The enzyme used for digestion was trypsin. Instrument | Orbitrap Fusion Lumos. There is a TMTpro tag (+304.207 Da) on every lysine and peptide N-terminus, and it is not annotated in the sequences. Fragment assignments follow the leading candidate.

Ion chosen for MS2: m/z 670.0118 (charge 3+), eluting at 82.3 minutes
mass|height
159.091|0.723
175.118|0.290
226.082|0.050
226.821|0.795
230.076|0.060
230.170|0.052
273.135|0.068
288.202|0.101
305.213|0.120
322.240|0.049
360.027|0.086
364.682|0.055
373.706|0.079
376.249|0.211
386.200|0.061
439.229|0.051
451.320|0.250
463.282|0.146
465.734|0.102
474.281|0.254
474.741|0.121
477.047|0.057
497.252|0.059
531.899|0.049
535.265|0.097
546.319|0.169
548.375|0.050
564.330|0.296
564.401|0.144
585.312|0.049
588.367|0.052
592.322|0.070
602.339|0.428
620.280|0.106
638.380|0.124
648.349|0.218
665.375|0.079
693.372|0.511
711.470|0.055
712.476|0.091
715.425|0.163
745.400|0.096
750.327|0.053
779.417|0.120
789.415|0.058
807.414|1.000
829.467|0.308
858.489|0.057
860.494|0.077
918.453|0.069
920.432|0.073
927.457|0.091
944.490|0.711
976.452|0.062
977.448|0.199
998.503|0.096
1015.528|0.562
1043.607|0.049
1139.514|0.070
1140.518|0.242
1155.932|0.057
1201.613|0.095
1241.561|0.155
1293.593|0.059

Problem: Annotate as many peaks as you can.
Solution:
175.118  y1
288.202  y2
474.281  y3
602.339  y4
715.425  y5
829.467  y6
944.490  y7
1015.528  y8
1201.613  y9
376.249  b1
463.282  b2
564.330  b3
693.372  b4
807.414  b5
1293.593  b9
585.312  y4-NH3
927.457  y7-NH3
998.503  y8-NH3
546.319  b3-H2O
665.375  a4
779.417  a5
230.076  internal DN
159.091  W immonium
305.213  tag ion

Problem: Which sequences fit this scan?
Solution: ASTENWADNIQWLR (firm, 99%)

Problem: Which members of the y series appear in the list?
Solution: y1, y2, y3, y4, y5, y6, y7, y8 and y9.

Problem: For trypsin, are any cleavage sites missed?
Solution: None.

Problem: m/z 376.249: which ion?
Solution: Ion b1 is the peak at m/z 376.249: the first residue (A), charge 1+.